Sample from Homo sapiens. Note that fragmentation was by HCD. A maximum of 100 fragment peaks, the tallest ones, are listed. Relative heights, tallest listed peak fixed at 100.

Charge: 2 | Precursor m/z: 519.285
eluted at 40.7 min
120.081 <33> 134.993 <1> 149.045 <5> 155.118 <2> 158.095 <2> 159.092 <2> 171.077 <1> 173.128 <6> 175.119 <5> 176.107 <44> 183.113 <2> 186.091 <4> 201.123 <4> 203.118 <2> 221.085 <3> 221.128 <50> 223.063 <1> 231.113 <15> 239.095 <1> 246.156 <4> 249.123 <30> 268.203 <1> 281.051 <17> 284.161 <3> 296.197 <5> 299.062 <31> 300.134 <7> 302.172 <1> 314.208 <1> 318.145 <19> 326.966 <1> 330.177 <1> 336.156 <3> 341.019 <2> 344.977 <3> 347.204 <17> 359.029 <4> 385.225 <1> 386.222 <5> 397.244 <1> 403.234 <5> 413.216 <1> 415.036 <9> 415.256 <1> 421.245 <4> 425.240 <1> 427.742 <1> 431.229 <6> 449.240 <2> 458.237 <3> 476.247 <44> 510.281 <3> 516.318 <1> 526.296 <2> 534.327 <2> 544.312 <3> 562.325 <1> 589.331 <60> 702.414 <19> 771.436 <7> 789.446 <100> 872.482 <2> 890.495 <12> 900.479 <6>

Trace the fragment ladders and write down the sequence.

The precursor has m/z 519.285 and charge 2+, which gives a neutral mass of 1036.555 Da.

y ladder from the C-terminus, baseline water + proton = 19.018:
y1 175.119: +156.101 = R
y2 246.156: +71.037 = A
y3 347.204: +101.048 = T
y4 476.247: +129.043 = E
y5 589.331: +113.084 = L/I
y6 702.414: +113.083 = L/I
y7 789.446: +87.032 = S
y8 890.495: +101.049 = T
Beyond the last y ion, up to the whole peptide (MH+): 147.07 = F

Starting from a proton (1.007), the b series reads from the N-terminus:
b2 249.123: +248.116 = tentatively F + T, order unknown
b3 336.156: +87.033 = S
b4 449.240: +113.084 = L/I
b5 562.325: +113.085 = L/I

The peptide in the match is FTSLLETAR, at 1036.555 Da by calculation. Telling L from I takes more than these masses.

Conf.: 99%
Annotated peaks: 120.081 imm(F); 158.095 y1-NH3; 173.128 internal SL-CO; 175.119 y1; 183.113 internal SL-H2O; 201.123 internal SL; 221.128 a2; 231.113 b2-H2O; 246.156 y2; 249.123 b2; 284.161 internal TSL-H2O; 296.197 internal SLL-H2O; 302.172 internal TSL; 314.208 internal SLL; 318.145 b3-H2O; 330.177 y3-NH3; 336.156 b3; 347.204 y3; 386.222 y7-H2O²⁺; 415.256 internal TSLL; 421.245 a4; 431.229 b4-H2O; 449.240 b4; 458.237 y4-H2O; 476.247 y4; 510.281 precursor-H2O²⁺; 534.327 a5; 544.312 b5-H2O; 562.325 b5; 589.331 y5; 702.414 y6; 771.436 y7-H2O; 789.446 y7; 872.482 y8-H2O; 890.495 y8